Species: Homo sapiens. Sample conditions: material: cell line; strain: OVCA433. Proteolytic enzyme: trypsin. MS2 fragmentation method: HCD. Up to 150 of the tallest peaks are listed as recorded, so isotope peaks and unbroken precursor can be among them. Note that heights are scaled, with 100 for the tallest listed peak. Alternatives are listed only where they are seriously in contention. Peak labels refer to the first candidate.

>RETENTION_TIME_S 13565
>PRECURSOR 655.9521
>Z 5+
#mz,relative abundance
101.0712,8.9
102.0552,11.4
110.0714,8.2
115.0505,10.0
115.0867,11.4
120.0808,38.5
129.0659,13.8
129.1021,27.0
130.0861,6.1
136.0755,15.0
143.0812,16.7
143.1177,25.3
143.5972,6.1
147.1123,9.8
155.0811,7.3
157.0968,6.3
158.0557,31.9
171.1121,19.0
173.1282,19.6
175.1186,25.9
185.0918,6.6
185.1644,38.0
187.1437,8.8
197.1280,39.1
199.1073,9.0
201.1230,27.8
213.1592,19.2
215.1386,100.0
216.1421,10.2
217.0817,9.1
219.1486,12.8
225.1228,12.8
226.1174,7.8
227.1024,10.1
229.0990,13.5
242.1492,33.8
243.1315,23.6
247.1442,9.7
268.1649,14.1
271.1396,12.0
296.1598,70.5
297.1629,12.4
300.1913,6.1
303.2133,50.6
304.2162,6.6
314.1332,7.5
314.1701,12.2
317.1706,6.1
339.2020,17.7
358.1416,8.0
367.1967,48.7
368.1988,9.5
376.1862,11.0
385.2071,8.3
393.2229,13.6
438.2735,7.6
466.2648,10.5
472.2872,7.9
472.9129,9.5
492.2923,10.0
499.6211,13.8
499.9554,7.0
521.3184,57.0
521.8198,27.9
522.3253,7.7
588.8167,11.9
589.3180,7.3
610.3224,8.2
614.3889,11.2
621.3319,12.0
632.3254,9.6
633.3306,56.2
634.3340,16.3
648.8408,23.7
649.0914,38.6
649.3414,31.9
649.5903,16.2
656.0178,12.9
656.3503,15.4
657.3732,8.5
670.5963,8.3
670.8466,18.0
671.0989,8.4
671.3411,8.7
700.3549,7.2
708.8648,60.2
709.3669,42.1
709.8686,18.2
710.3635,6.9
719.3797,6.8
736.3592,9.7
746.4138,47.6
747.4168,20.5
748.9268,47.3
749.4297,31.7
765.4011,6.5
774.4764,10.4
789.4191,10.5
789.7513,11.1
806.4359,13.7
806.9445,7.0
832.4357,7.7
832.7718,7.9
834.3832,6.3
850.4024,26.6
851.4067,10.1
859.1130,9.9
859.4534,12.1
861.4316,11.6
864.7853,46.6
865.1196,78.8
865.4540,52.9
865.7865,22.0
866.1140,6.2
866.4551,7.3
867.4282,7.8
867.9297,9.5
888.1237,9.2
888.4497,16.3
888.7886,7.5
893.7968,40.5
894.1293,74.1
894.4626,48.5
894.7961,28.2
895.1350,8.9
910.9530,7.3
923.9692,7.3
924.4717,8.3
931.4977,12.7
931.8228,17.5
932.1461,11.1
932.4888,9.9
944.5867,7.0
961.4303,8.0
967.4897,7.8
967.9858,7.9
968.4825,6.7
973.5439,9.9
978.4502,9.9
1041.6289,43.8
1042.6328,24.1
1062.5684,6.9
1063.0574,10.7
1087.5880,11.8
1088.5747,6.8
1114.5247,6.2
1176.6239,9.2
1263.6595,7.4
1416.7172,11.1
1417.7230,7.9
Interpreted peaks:
mz,ion
175.1186,y1 +R
303.2133,y2 +K
633.3306,y5 +SQD
317.1706,y5++
746.4138,y6 +I
973.5439,y8 +NL
1087.5880,y9 +N
1416.7172,y12 +PTM
708.8648,y12++
472.9129,y12+++
765.4011,y13++ +L
1062.5684,y18++
789.4191,y20+++ +LE
832.4357,y21+++ +E
864.7853,y22+++ +P
893.7968,y23+++ +S
931.4977,y24+++ +I
243.1315,b2 +EI
314.1701,b3 +A
385.2071,b4 +A
143.5972,y2-NH3++
700.3549,y12-NH3++
225.1228,b2-H2O
296.1598,b3-H2O
367.1967,b4-H2O
466.2648,b5-H2O
102.0552,a1
215.1386,a2
242.1492,AAV internal
300.1913,VIS internal
314.1332,SPE internal
101.0712,immonium Q
110.0714,immonium H
216.1421,a2 13C
297.1629,b3-H2O 13C
304.2162,y2 13C
368.1988,b4-H2O 13C
634.3340,y5 13C
709.3669,y12++ 13C
709.8686,y12++ 13C2
747.4168,y6 13C
789.7513,y20+++ 13C
832.7718,y21+++ 13C
865.1196,y22+++ 13C
865.4540,y22+++ 13C2
865.7865,y22+++ 13C3
894.1293,y23+++ 13C
894.4626,y23+++ 13C2
894.7961,y23+++ 13C3
1417.7230,y12 13C
Proposed peptide: EIAAVISPELEHLDKTLPTMNNLISQDKR - high
Modifications: none | Formula: C142H239N39O47S | Calculated monoisotopic mass: 3274.7231 Da | Precursor mass error: +0.3 ppm | Intensity explained: 47% | Bonds covered: 17 of 28 | Organism: Homo sapiens | Neutral mass: 3274.724 Da